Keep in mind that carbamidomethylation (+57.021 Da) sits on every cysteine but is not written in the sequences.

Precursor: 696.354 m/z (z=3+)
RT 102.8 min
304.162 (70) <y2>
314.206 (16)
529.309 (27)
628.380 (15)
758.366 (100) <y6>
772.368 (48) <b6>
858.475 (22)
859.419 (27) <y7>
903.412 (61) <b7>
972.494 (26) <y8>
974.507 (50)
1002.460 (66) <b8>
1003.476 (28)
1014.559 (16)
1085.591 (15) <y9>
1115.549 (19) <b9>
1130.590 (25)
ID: THQYELMVILTPEIDER
Posterior probability: 0.90
Competing matches: -
Molecular formula: C92H147N23O30S; Calculated monoisotopic mass: 2086.0405 Da; Explained intensity: 68%; Measured neutral mass: 2086.040 Da; Residues the ladder does not order: T1-L6, P12-D15, E16-R17
Another precursor seems to contribute: RGFNIDSLAVGVTEVPGISR [z=3] - 529.309 y5; 628.380 y6; 974.507 b9; 1014.559 y10; 1130.590 b11

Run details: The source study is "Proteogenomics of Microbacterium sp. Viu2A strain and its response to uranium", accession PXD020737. This sample is of Microbacterium sp. origin. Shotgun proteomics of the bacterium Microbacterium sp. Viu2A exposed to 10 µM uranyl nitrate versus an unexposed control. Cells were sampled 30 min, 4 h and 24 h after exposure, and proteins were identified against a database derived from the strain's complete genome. Sample conditions: strain: Viu2A. Protein digestion was performed with trypsin. The instrument was Q Exactive HF.